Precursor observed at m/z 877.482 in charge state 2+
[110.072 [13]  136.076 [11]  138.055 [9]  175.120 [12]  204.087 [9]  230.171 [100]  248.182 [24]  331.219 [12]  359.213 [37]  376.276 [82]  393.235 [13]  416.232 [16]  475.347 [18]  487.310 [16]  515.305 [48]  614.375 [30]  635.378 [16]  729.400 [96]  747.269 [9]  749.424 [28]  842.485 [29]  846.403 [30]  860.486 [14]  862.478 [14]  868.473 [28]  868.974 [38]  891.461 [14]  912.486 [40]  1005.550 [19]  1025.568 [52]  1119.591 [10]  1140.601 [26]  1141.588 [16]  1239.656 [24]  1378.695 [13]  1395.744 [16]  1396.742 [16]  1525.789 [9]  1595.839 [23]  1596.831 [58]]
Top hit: [TMT6plex]-EGVVDIYNC[Carbamidomethyl]VK[TMT6plex]
Assignment confidence: 0.99
Modifications: a TMT 6/10/11-plex tag on the N-terminus, carbamidomethylation on C9 and a TMT 6/10/11-plex tag on K11
Chemical formula: C72[13C]8H130N16[15N]2O23S
Calculated monoisotopic mass: 1752.9486 Da
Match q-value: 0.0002
Observed mass: 1752.949 Da
What each peak is:
y1 376.276
y2 475.347
y3 635.378
y4 749.424
y5 912.486
y6 1025.568
y7 1140.601
y8 1239.656
y10 1395.744
b1 359.213
b2 416.232
b3 515.305
b4 614.375
b5 729.400
b6 842.485
b7 1005.550
b8 1119.591
b10 1378.695
a1 331.219
a3 487.310
precursor-H2O++ 868.473
precursor-NH3++ 868.974
immonium Y 136.076
intact tag 230.171
y10 13C 1396.742

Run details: The sample was obtained from Rattus norvegicus. Experimental condition: material: adenohypophysis; multiplexed conditions: negative control and GnRH (gonadorelin) treated. Enzymatic digestion was performed using trypsin. The fragmentation method was HCD, and the measurements were made on Q Exactive HF.